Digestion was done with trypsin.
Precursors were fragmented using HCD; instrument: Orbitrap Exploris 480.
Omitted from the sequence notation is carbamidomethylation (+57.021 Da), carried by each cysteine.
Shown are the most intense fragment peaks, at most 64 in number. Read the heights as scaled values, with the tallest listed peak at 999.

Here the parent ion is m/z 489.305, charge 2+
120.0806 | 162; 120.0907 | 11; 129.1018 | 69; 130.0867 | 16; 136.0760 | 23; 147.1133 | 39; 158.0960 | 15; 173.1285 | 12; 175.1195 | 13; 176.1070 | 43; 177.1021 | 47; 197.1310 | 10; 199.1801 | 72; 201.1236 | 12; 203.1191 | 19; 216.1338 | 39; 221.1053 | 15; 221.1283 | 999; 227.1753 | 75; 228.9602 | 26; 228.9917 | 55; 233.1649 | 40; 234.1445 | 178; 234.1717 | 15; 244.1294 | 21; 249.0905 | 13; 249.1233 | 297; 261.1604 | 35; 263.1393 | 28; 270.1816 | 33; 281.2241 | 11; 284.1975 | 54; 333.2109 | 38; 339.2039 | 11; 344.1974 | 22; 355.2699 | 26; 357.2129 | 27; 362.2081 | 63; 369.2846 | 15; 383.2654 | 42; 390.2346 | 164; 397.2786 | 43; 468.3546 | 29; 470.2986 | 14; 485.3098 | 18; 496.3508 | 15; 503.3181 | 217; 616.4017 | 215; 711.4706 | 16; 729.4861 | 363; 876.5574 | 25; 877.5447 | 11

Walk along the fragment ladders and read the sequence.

The precursor is at m/z 489.305, its charge is 2+, and its neutral mass is 976.595 Da.

y series, read from the C-terminus, starting from water plus a proton (19.018):
y1 147.1133: +128.0955 = K
y2 234.1445: +87.0312 = S
y3 333.2109: +99.0664 = V
y4 390.2346: +57.0237 = G
y5 503.3181: +113.0835 = L/I
y6 616.4017: +113.0836 = L/I
y7 729.4861: +113.0844 = L/I
y8 876.5574: +147.0713 = F
Interval from the last y ion to the full peptide (MH+): 101.05 = T

b series, reading in from the N-terminus, initial value a proton (1.007):
b2 249.1233: +248.1160 = possibly F + T
b3 362.2081: +113.0848 = L/I

The sequence assigned to this spectrum is TFLLLGVSK, and its computed mass is 976.596 Da. The mass differences alone cannot distinguish L from I.

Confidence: high
Assignments: y1 147.1133, y2 234.1445, y3 333.2109, y4 390.2346, y5 503.3181, y6 616.4017, y7 729.4861, y8 876.5574, b2 249.1233, b3 362.2081, y1-H2O 129.1018, y1-NH3 130.0867, y2-H2O 216.1338, y5-H2O 485.3098, y7-H2O 711.4706, b3-H2O 344.1974, a2 221.1283, int. LL-CO 199.1801, int. LL 227.1753, int. FL-CO 233.1649, int. GVS 244.1294, int. FL 261.1604, int. LGV 270.1816, int. LLG 284.1975, int. LGVS 357.2129, int. LLGV 383.2654, int. LLLG 397.2786, immonium F 120.0806